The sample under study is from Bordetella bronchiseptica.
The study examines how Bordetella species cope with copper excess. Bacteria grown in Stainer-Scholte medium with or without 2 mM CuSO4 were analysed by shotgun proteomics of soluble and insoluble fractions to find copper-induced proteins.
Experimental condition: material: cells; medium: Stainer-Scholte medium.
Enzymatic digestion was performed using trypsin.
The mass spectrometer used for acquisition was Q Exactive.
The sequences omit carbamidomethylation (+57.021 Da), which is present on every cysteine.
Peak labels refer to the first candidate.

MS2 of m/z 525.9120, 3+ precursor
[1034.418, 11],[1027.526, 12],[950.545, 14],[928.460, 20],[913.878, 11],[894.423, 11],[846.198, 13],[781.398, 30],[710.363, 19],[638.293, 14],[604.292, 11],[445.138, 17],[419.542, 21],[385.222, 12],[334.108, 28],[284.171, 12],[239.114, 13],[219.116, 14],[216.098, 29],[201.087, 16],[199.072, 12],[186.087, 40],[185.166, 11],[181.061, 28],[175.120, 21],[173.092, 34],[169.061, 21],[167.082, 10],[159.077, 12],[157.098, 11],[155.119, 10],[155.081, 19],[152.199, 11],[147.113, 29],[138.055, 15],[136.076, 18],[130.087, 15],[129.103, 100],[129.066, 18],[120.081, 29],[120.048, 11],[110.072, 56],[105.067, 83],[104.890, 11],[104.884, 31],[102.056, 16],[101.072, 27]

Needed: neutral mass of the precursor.
Result 1574.714 Da; calc: (m/z − 1.00728) × 3.

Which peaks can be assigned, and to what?
101.072 immonium Q | 110.072 immonium H | 120.081 immonium F | 129.103 y1-H2O | 130.087 y1-NH3 | 147.113 y1 | 199.072 b2-NH3 | 216.098 b2 | 284.171 y2 | 334.108 internal DAM[Oxidation] | 385.222 y3 | 710.363 y6 | 781.398 y7 | 928.460 y8 | 1027.526 y9

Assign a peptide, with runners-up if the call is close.
SQDAM[Oxidation]VFATHSTHK (confidence 99%)

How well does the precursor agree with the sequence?
Calc. m/z 525.9122, error -0.4 ppm.

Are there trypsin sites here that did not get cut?
Count: 0.

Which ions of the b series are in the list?
b2.

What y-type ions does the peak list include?
y1, y2, y3, y6, y7, y8 and y9.